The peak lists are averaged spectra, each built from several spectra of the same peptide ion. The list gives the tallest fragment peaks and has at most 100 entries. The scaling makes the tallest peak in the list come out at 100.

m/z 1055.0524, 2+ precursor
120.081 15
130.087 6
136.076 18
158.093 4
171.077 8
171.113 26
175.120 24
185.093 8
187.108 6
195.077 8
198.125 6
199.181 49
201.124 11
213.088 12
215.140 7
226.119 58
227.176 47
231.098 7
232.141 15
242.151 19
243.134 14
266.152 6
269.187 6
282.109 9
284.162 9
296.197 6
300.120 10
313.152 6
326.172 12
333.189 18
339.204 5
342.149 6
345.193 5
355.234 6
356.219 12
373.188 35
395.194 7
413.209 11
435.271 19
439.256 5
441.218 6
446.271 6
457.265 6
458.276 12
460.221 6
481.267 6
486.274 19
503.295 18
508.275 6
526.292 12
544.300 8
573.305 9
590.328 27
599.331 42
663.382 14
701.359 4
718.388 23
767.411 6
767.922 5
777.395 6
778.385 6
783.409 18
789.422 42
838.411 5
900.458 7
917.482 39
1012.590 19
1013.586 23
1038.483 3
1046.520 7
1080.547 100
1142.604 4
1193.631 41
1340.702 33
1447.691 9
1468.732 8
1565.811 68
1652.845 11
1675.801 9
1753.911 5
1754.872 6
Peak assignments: imm F = 120.081 | imm Y = 136.076 | y1-NH3 = 158.093 | internal GL = 171.113 | y1 = 175.120 | internal SP = 185.093 | internal PQ-CO = 198.125 | a2 = 199.181 | internal ET-H2O = 213.088 | internal LT = 215.140 | internal PQ = 226.119 | b2 = 227.176 | internal ET = 231.098 | y2 = 232.141 | internal LE = 243.134 | internal SPQ = 313.152 | y3 = 333.189 | b3 = 356.219 | internal PQF = 373.188 | b4-H2O = 439.256 | y4 = 446.271 | b4 = 457.265 | internal SPQF = 460.221 | y5-NH3 = 486.274 | y5 = 503.295 | b5-H2O = 526.292 | b5 = 544.300 | y6-NH3 = 573.305 | y6 = 590.328 | y7-NH3 = 701.359 | y7 = 718.388 | internal PQFIYQ = 777.395 | internal PQFIYQ isotope = 778.385 | y14 2+ = 783.409 | y8 = 789.422 | y9-NH3 = 900.458 | y9 = 917.482 | y10 = 1080.547 | y11 = 1193.631 | y12 = 1340.702 | y14 = 1565.811 | y15 = 1652.845
Leading candidate: LLETSPQFIYQAQSGLTGR, 0.99
Monoisotopic mass: 2108.0902 Da; Explained intensity: 71%; From protein: Membrane protein insertase YidC (yidC, P25714); Organism: Escherichia coli

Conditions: Biological source: Escherichia coli. Fragmentation technique: HCD.